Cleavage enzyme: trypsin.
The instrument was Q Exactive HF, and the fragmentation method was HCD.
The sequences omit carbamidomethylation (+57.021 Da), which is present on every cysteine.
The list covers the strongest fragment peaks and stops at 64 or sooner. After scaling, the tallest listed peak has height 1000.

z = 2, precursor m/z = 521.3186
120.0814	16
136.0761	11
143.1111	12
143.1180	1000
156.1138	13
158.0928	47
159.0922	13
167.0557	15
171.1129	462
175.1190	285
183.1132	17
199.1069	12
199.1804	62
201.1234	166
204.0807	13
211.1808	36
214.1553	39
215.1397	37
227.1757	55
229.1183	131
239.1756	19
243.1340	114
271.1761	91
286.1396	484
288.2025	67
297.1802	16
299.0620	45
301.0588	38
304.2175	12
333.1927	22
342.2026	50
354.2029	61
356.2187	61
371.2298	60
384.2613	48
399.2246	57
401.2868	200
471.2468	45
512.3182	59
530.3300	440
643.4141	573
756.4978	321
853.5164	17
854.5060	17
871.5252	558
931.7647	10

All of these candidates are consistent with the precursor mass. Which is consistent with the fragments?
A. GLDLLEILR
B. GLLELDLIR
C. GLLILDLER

A, sequence GLDLLEILR.

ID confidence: near certain, 99%
Annotated peaks: a2 (143.1180), y1-NH3 (158.0928), b2 (171.1129), y1 (175.1190), internal LL-CO (199.1804), internal LD-CO (201.1234), internal LE-CO (215.1397), internal LL (227.1757), internal LD (229.1183), internal LE (243.1340), y2-NH3 (271.1761), b3 (286.1396), y2 (288.2025), internal LDL (342.2026), internal LLE (356.2187), a4 (371.2298), y3-NH3 (384.2613), b4 (399.2246), y3 (401.2868), internal DLLE (471.2468), precursor-H2O 2+ (512.3182), y4 (530.3300), y5 (643.4141), y6 (756.4978), y7-H2O (853.5164), y7-NH3 (854.5060), y7 (871.5252)